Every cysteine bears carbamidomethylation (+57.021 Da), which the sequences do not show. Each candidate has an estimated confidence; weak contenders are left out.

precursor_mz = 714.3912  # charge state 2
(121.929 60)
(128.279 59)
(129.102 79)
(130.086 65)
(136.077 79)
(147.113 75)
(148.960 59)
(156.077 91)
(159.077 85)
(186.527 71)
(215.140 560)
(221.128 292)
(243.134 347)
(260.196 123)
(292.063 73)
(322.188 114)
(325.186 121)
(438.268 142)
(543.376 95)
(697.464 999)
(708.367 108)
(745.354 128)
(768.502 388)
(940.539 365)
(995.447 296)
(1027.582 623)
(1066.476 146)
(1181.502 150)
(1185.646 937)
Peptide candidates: {"LEGTSGDAPGGLILK": 0.99}
Formula: C62H106N16O22; Cleavages seen: 8 of 14; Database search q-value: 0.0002; Order taken from the database: L1-E2, G3-T4, G6-D7, P9-G10, G11-I13
Fragment ions: 147.11: y1 +K, 260.20: y2 +L, 543.38: y5 +GLI, 697.46: y7 +PG, 768.50: y8 +A, 940.54: y10 +GD, 1027.58: y11 +S, 1185.65: y13 +GT, 243.13: b2 +LE, 129.10: y1-H2O, 130.09: y1-NH3, 215.14: a2, 159.08: int(GT), 325.19: int(PGGL), 438.27: int(PGGLI)

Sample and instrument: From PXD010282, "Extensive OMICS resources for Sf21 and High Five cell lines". Organisms in this study: Spodoptera frugiperda and Trichoplusia ni. Sample conditions: strain: High Five; material: cells; extract: tryptic peptides, high pH reversed-phase prefractionated; method: MaxQuant Andromeda peak list, HCD FTMS. The peptides result from digestion with trypsin. Fragments with a clear isotope pattern were recalculated as singly charged ions.